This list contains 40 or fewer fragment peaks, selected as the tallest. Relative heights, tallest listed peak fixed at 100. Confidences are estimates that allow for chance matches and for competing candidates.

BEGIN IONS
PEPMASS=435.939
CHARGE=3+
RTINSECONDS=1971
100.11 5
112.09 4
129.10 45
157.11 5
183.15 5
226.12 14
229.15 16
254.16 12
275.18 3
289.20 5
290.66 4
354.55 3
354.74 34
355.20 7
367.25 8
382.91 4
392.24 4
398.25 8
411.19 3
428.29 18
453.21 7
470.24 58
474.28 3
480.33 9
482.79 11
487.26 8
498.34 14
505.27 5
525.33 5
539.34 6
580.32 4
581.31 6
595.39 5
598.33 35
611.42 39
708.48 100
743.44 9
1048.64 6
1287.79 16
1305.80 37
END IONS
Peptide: RPTDKPLRLPL
Est. probability: 0.99
Formula: C59H104N18O15; Backbone bonds with an ion: 7 of 10; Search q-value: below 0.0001; Taxon: Sordaria macrospora; Observed mass: 1304.795 Da; Peptide ends: one end was not made by the enzyme; Residues the ladder does not order: R1-P2, T3-D4, P10-L11
Explained peaks: {"imm. R-NH3": 112.09, "y2": 229.15, "b2": 254.16, "b5-H2O++": 290.66, "y6++": 354.74, "int. PLR": 367.25, "b4-NH3": 453.21, "b4": 470.24, "b8-NH3++": 474.28, "y4-H2O": 480.33, "b8++": 482.79, "y4": 498.34, "b5-H2O": 580.32, "b5-NH3": 581.31, "b5": 598.33, "y5": 611.42, "y6": 708.48, "parent": 1305.80}

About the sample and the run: The sample is from Sordaria macrospora. The sample: strain: R19027 (wild type); genotype: wild type; genome: PRJNA391581; material: mycelium; time: 7 days; medium: BMM liquid medium; method: trypsin digestion, pH 8. enzyme=trypsin.